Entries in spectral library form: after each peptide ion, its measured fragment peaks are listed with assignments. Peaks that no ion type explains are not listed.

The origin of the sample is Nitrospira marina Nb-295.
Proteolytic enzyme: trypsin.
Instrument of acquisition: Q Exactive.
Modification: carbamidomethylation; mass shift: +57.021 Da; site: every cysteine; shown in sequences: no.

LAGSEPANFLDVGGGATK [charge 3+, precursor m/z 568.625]
(157.133 | 12) a2;(185.128 | 26) b2;(248.159 | 22) y2;(283.139 | 37) int(PAN);(319.197 | 9) y3;(376.217 | 9) y4;
(433.238 | 24) y5;(440.214 | 8) b5-H2O;(458.225 | 12) b5;(490.262 | 90) y6;(589.333 | 54) y7;(658.320 | 8) int(PANFLD);
(704.352 | 100) y8;(740.360 | 21) b8;(817.437 | 46) y9;(887.416 | 11) b9
ID confidence: near certain

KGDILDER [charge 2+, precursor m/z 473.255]
(158.092 | 6) y1-NH3;(169.097 | 7) b2-NH3;(175.119 | 27) y1;(186.123 | 3) b2;(201.123 | 21) int(DI-CO);(229.118 | 9) int(DI);
(284.124 | 7) b3-NH3;(301.151 | 12) b3;(304.161 | 100) y2;(386.240 | 4) a4;(414.233 | 4) b4;(419.188 | 8) y3;
(532.271 | 16) y4;(642.343 | 15) b6;(645.355 | 21) y5;(760.385 | 16) y6;(817.401 | 63) y7
ID confidence: near certain

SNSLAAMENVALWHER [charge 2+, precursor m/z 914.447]
(173.128 | 11) int(SL-CO);(175.119 | 18) y1;(201.123 | 15) int(SL);(202.083 | 61) b2;(271.103 | 53) b3-H2O;(289.112 | 28) b3;
(384.186 | 19) b4-H2O;(441.218 | 28) y3;(627.293 | 43) y4;(811.416 | 29) y6;(1024.521 | 20) y8;(1153.574 | 28) y9;
(1284.622 | 93) y10;(1355.661 | 100) y11;(1426.683 | 79) y12
ID confidence: near certain